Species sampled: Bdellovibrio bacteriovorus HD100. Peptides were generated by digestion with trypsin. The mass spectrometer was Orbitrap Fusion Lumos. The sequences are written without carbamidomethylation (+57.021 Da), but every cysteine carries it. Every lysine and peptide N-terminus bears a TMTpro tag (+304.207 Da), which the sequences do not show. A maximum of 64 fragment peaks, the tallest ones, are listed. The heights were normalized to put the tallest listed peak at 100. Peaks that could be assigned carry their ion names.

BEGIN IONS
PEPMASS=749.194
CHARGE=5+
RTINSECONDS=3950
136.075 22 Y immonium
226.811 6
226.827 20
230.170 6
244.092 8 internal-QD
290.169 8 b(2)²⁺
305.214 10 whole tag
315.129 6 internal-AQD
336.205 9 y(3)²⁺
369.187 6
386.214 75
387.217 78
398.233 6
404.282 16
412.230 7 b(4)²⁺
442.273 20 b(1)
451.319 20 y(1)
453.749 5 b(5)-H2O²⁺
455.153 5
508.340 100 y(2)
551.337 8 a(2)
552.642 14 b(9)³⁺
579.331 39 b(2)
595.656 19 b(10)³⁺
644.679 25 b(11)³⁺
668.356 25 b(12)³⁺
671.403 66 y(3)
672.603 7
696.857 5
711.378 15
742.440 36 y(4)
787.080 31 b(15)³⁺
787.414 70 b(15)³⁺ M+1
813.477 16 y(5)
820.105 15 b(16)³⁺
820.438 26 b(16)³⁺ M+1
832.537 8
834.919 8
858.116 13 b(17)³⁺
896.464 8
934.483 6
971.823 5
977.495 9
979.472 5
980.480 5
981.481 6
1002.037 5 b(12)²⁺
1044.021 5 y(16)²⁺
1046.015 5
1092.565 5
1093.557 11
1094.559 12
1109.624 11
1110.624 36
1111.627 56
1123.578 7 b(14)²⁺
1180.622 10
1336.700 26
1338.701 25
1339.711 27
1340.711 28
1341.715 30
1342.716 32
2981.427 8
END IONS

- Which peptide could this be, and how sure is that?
  HHPFTSPKDEFAQDLVNNNEAAYGK (99%)

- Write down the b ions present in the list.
  b1, b2, b4, b9, b10, b11, b12, b14, b15, b16 and b17.

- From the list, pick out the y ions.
  y1, y2, y3, y4, y5 and y16.